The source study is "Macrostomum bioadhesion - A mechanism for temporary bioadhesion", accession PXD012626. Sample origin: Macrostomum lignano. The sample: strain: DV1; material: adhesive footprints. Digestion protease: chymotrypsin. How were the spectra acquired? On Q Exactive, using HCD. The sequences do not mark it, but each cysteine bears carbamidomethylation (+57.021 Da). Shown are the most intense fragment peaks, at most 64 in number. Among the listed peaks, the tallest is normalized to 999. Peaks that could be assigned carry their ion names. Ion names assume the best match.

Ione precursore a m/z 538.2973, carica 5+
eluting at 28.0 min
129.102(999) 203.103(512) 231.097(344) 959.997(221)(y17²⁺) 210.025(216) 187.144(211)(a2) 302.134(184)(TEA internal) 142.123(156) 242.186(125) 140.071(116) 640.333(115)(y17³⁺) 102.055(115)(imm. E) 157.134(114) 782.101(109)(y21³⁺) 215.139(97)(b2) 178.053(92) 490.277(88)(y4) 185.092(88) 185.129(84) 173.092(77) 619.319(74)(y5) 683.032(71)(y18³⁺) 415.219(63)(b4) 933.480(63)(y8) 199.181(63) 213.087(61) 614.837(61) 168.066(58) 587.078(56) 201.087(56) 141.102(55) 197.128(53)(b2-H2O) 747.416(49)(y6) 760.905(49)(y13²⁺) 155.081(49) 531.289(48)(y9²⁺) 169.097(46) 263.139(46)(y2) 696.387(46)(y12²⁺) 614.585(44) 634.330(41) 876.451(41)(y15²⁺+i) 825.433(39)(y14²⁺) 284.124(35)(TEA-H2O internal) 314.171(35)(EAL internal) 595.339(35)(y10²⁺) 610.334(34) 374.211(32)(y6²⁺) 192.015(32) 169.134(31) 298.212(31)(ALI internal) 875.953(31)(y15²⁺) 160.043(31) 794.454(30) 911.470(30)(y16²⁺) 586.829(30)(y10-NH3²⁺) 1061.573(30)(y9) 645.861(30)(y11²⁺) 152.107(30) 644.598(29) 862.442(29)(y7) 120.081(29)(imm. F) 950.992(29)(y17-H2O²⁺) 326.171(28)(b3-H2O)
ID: ITEALIKPATEETTKKADKEARPF
How sure: almost certain
Close rivals: none in contention
Modifications: none
Calculated monoisotopic mass: 2686.4541 Da
Error: -1.5 ppm
Bonds covered: 19 of 23
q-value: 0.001
Protein: Ig-like domain-containing protein (A0A1I8I158)
Neutral mass: 2686.450 Da
Order not shown by the fragments: I1-T2, A21-R22, P23-F24